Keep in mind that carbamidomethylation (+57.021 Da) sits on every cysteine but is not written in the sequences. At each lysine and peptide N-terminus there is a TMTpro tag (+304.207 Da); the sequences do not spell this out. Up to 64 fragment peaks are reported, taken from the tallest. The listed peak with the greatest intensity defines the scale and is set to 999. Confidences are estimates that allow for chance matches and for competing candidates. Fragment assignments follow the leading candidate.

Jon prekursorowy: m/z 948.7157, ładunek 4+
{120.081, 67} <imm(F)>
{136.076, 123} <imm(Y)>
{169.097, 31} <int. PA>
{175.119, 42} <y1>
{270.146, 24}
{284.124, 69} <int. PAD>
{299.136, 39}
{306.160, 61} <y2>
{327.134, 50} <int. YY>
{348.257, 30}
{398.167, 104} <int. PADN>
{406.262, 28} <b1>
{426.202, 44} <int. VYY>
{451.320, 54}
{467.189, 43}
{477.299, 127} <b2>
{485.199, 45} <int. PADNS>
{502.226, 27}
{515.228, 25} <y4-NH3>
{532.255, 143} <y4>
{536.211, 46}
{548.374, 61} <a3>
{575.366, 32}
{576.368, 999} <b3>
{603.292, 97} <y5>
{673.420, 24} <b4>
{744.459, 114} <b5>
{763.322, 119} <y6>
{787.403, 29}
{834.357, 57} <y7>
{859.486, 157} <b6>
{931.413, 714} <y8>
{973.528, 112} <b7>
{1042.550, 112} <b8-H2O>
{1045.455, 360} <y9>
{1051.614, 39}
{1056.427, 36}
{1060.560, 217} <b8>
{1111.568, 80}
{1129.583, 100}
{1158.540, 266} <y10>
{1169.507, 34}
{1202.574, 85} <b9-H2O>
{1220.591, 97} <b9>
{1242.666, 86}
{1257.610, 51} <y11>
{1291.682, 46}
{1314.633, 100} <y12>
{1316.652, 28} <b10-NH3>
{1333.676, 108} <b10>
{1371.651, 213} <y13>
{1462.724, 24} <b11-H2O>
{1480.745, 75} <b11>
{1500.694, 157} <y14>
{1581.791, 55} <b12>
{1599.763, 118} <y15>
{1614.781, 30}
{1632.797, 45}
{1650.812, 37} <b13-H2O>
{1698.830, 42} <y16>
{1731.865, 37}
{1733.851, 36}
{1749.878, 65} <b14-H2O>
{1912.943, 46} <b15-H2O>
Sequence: TAVPADNSCLFTSVYYVVEGGVLNPACAPEMR
Certainty: 99%
PTMs: only the fixed ones
Chemical formula: C160[13C]7H260N40[15N]2O52S3
Mass error: +0.2 ppm
Intensity explained: 86%
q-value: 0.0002
Precursor neutral mass: 3790.834 Da

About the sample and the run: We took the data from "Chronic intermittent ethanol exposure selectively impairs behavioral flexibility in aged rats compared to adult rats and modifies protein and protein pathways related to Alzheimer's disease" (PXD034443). Species: Rattus norvegicus. Digestion was done with trypsin. The measurements were made on Q Exactive HF.